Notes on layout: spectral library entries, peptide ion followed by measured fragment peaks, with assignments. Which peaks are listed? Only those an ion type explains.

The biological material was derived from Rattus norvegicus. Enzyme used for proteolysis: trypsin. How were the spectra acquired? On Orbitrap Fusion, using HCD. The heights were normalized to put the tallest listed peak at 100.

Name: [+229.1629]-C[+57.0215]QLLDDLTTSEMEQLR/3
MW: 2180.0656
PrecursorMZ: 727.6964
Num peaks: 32
158.092 22 y1-NH3
175.119 37 y1
199.071 6 int(SE-H2O)
201.123 10 int(LD-CO)
217.082 6 int(SE)
229.118 8 int(LD)
230.170 28 intact tag
261.090 6 int(EM)
288.203 8 y2
389.149 7 int(MEQ)
390.201 19 b1
399.235 78 y3-NH3
416.262 15 y3
438.200 65 y7-NH3++
488.724 11 y8-NH3++
490.265 7 a2
518.259 71 b2
528.277 13 y4-NH3
545.304 12 y4
603.349 12 a3
631.344 69 b3
676.344 31 y5
744.427 22 b4
787.377 7 y6-H2O
805.387 14 y6
859.454 23 b5
875.392 22 y7-NH3
892.418 36 y7
974.481 100 b6
993.465 26 y8
1087.562 6 b7
1094.513 19 y9
Certainty: very strong

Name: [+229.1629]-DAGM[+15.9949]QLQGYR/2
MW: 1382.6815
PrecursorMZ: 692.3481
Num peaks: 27
136.075 15 immonium Y
158.092 10 y1-NH3
175.119 23 y1
230.170 31 intact tag
317.202 11 a1
321.156 9 y2-NH3
338.182 4 y2
345.197 33 b1
378.177 6 y3-NH3
388.240 7 a2
395.204 7 y3
416.234 9 b2
473.256 19 b3
506.235 5 y4-NH3
523.262 6 y4
556.293 19 b4-CH4SO
620.291 4 b4
636.346 5 y5
660.349 100 parent-CH4SO++
684.352 34 b5-CH4SO
748.350 6 b5
764.405 10 y6
797.435 11 b6-CH4SO
904.463 11 y8-CH4SO
925.495 7 b7-CH4SO
975.501 56 y9-CH4SO
982.516 5 b8-CH4SO
Certainty: very strong